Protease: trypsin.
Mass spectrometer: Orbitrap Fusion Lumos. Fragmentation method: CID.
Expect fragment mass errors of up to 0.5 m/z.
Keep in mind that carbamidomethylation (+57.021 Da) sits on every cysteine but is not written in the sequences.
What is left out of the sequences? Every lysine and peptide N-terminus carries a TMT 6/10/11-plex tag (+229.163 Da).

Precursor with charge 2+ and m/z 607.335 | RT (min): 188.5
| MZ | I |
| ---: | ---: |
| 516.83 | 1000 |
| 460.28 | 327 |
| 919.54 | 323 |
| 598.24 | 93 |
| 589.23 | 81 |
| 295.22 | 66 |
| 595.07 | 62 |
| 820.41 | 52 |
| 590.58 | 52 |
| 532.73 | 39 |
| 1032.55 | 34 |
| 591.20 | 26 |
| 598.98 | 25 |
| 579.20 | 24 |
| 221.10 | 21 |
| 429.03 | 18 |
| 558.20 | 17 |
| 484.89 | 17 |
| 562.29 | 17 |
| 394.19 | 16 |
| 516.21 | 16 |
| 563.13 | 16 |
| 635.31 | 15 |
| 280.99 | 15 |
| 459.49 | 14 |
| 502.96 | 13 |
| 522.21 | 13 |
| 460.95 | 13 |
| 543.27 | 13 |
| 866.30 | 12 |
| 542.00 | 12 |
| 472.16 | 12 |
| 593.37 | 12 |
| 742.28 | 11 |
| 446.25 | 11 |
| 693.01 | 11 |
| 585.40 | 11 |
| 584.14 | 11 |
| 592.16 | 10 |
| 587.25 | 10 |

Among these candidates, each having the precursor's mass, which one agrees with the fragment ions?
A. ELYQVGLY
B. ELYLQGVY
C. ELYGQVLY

The peptide is ELYGQVLY (C). Match counts for b and y ions: 7 for A, 6 for B and 10 for C.

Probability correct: 99%
Peak labels:
b6+	919.54
p-H2O++	598.24
y2+	295.22
b5+	820.41
b7+	1032.55
y5+	579.20